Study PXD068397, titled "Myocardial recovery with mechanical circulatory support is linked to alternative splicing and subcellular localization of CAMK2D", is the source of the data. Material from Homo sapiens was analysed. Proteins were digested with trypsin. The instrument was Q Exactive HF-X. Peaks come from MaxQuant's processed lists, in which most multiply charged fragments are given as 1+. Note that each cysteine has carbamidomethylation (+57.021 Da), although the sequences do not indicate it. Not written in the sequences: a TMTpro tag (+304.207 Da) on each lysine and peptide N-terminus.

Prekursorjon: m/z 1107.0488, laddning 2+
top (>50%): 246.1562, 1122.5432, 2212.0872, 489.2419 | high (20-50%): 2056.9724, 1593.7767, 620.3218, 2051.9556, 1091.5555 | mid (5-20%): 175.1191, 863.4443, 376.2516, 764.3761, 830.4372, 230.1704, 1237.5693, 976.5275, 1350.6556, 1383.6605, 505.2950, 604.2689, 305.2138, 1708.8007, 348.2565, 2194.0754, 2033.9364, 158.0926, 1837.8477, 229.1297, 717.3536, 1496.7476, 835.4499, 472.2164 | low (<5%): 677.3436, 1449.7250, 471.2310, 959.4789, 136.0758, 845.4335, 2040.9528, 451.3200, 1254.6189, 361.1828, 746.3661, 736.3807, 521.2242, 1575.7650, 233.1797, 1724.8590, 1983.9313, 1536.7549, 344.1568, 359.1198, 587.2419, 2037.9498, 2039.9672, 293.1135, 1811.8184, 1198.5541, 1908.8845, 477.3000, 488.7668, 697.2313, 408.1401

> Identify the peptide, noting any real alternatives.
1) AEDGSVIDYELIDQDAR (confident, 99%)

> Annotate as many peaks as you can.
136.08 imm(Y)
158.09 y1-NH3
175.12 y1
229.13 y2-NH3
246.16 y2
293.11 internal YE
305.21 cleaved tag
344.16 y3-NH3
348.26 a1
359.12 internal DQD
361.18 y3
376.25 b1
408.14 internal DYE
471.23 y4-H2O
472.22 y4-NH3
477.30 a2
489.24 y4
505.30 b2
521.22 internal IDYE
587.24 y5-NH3
604.27 y5
620.32 b3
677.34 b4
717.35 y6
736.38 a5
746.37 b5-H2O
764.38 b5
830.44 y7
835.45 a6
845.43 b6-H2O
863.44 b6
959.48 y8
976.53 b7
1091.56 b8
1122.54 y9
1237.57 y10
1254.62 b9
1350.66 y11
1383.66 b10
1449.73 y12
1496.75 b11
1536.75 y13
1575.77 y14-H2O
1593.78 y14
1708.80 y15
1724.86 b13
1837.85 y16

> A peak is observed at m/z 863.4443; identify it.
What appears at m/z 863.4443 is b6, namely the first 6 residues (AEDGSV), charge 1+.